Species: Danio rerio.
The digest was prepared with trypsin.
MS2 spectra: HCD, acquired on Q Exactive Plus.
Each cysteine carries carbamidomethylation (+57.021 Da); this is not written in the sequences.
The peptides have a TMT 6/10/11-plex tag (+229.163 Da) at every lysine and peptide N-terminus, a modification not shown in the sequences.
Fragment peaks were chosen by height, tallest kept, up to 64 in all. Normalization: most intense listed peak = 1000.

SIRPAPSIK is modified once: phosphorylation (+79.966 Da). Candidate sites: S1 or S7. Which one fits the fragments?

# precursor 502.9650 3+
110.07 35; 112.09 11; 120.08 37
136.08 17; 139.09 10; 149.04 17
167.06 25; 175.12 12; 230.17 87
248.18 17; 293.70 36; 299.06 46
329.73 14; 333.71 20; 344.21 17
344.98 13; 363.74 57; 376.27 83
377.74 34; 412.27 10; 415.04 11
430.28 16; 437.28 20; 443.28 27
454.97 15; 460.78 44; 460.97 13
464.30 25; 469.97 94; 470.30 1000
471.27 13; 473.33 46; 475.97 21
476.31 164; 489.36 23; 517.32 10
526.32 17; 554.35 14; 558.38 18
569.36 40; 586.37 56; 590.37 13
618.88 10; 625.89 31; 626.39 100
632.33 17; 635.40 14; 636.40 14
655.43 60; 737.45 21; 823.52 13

Compatible with b3++ at 293.70, b5++ at 377.74 and b2 at 430.28: S7. Not compatible: S1. The modified residue is S7: SIRPAPS[+79.9663]IK.

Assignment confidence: high
Peak labels: 470.30 (prec-H3PO4+++), 230.17 (tag ion), 376.27 (y1), 655.43 (y4-H3PO4), 460.78 (b7-H3PO4++), 569.36 (b3-NH3), 293.70 (b3++), 377.74 (b5++), 489.36 (y2), 737.45 (b5-NH3), 333.71 (b4-NH3++), 558.38 (y3-H3PO4), 430.28 (b2), 823.52 (y6-H3PO4), 112.09 (Imm-R-NH3), 517.32 (b8-H3PO4++)